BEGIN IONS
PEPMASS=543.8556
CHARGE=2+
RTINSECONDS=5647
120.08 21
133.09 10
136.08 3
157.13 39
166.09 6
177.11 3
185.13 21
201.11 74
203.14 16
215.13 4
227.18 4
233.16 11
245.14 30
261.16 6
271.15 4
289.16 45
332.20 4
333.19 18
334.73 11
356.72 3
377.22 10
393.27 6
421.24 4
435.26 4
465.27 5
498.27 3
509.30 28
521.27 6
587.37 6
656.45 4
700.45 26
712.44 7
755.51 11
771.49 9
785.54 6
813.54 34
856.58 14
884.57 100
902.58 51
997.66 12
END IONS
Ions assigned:
| m/z | ion |
|---|---|
| 203.14 | y2 |
| 656.45 | y6 |
| 755.51 | y7 |
| 902.58 | y8 |
| 185.13 | b2 |
| 332.20 | b3 |
| 587.37 | b5 |
| 700.45 | b6 |
| 813.54 | b7 |
| 884.57 | b8 |
| 997.66 | b9 |
| 157.13 | a2 |
| 785.54 | a7 |
| 856.58 | a8 |
| 227.18 | int. LL |
| 233.16 | int. LF-CO |
| 261.16 | int. LF |
| 120.08 | Imm-F |
Match: ALFVRLLALA
Conf.: near certain, 99%
Alternatives: nothing close
Formula: C53H91N13O11 | Error: +0.5 ppm | Protein: Transforming growth factor-beta-induced protein ig-h3 (TGFBI, Q15582) | Protein positions: 2-11 | Measured neutral mass: 1085.697 Da | Order not shown by the fragments: A1-L2

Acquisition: Sample origin: Homo sapiens. Sample conditions: extract: HLA-I bound peptides (immunoprecipitation). The peptides were measured without protease digestion. Mass spectrometer: Orbitrap Fusion Lumos. Fragmentation method: HCD.